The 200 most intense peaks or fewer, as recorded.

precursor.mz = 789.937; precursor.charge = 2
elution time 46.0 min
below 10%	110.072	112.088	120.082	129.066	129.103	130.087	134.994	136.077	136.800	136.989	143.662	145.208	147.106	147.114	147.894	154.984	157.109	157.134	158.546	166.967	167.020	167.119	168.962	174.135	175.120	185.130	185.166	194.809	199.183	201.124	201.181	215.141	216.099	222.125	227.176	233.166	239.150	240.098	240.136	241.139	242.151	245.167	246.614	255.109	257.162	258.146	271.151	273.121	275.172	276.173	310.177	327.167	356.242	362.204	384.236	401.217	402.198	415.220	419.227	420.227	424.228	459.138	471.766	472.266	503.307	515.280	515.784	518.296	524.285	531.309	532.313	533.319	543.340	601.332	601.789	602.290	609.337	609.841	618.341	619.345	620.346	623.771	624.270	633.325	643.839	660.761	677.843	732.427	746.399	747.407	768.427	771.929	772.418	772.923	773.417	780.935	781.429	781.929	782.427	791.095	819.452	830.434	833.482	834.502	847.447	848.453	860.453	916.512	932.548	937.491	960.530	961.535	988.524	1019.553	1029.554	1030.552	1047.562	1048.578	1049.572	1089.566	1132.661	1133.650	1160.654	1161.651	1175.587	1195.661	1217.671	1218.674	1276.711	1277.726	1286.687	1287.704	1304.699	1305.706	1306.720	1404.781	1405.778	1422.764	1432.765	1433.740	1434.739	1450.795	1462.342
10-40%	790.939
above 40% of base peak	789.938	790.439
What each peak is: 112.088 immonium R-NH3, 120.082 immonium F, 129.103 y1-H2O, 130.087 y1-NH3, 147.114 y1, 201.124 int(LS), 215.141 int(TL), 216.099 int(SQ), 255.109 int(GSQ-H2O), 257.162 y2-H2O, 258.146 y2-NH3, 271.151 b2, 273.121 int(GSQ), 275.172 y2, 276.173 y2 iso1, 356.242 a3, 362.204 y3, 384.236 b3, 401.217 y4-H2O, 402.198 y4-NH3, 415.220 b7-H2O 2+, 419.227 y4, 420.227 y4 iso1, 424.228 b7 2+, 471.766 b8-H2O 2+, 472.266 b8-H2O 2+ iso1, 515.280 y5-NH3, 524.285 b9 2+, 531.309 b4, 532.313 y5, 533.319 y5 iso1, 601.332 y6-H2O, 609.337 b11 2+, 609.841 b11 2+ iso1, 618.341 b5, 619.345 y6, 620.346 y6 iso1, 732.427 y7, 746.399 b6, 747.407 b6 iso1, 780.935 prec-H2O 2+, 781.429 prec-NH3 2+, 781.929 prec-NH3 2+ iso1, 782.427 prec-NH3 2+ iso2, 789.938 prec 2+, 790.439 prec 2+ iso1, 790.939 prec 2+ iso2, 819.452 a7, 833.482 y8, 847.447 b7, 848.453 b7 iso1, 960.530 b8, 961.535 b8 iso1, 1029.554 b9-H2O, 1030.552 b9-H2O iso1, 1047.562 b9, 1048.578 y10, 1132.661 a10, 1160.654 b10, 1161.651 b10 iso1, 1217.671 b11, 1218.674 b11 iso1, 1276.711 a12, 1286.687 b12-H2O, 1304.699 b12, 1305.706 b12 iso1, 1306.720 b12 iso2, 1422.764 y13, 1432.765 b13
Putative IDs:
#1 RNLFSQTLSLGSQK: almost certain, 99%
Modified residues: none | Molecular formula: C68H115N21O22 | Monoisotopic mass: 1577.8526 Da | Bond coverage: 13 of 13 | Neutral mass: 1577.859 Da | Residues whose order the peaks leave open: none

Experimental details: Sample organism: Homo sapiens. The fragments were produced by HCD.